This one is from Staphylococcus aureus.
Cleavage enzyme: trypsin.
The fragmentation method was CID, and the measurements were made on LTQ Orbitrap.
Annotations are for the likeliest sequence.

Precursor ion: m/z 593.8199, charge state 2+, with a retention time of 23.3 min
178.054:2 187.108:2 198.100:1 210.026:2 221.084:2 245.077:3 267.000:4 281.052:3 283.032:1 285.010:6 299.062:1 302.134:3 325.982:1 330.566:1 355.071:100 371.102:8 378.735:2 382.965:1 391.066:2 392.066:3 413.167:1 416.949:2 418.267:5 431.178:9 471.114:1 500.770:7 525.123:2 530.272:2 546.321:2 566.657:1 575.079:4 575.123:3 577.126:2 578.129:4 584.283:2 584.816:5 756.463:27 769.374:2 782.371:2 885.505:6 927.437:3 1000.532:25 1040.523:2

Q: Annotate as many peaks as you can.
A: 756.463: y7; 1000.532: y9; 431.178: b4; 500.770: y9^2; 885.505: y8; 584.816: prec-18^2; 418.267: y4; 302.134: b3; 927.437: b9; 378.735: y7^2; 187.108: b2; 1040.523: b10; 769.374: b7; 546.321: y5; 413.167: b4-18

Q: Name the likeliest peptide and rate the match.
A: SVDEPLQTGIK
How sure: near certain
Runners-up: none

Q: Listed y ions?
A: y4, y5, y7, y8 and y9.

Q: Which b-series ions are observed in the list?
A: b2, b3, b4, b7, b9 and b10.

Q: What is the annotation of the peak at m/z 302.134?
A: At m/z 302.134 the ion is b3, which denotes the first 3 residues (SVD), charge 1+.